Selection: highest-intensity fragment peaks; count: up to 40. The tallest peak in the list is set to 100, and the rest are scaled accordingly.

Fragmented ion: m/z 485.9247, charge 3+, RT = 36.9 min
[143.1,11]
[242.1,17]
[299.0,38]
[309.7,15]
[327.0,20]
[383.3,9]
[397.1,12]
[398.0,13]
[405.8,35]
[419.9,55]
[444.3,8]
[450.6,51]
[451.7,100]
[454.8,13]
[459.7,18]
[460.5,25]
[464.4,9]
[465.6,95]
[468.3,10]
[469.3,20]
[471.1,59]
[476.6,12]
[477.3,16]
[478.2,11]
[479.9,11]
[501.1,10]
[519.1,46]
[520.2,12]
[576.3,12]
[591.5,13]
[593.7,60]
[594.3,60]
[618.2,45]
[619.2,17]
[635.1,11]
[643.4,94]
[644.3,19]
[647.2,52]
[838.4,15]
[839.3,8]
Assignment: (+57.02)-IVREPWVEQDK [0.80]; anything else [0.20]
Measured neutral mass: 1454.752 Da
Explained peaks:
a1	143.1
a2	242.1
y5++	309.7
b5++	327.0
b6++	419.9
y7++	451.7
b7++	469.3
p-H2O+++	479.9
y4-H2O	501.1
y4	519.1
y4 isotope	520.2
y9++	593.7
y5	618.2
y5 isotope	619.2
y10++	643.4
b6	838.4
b6 isotope	839.3

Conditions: Conditions of this sample: material: liver. The digestion used trypsin. The peptide ions were fragmented by CID. Expect fragment mass errors of up to 0.5 m/z.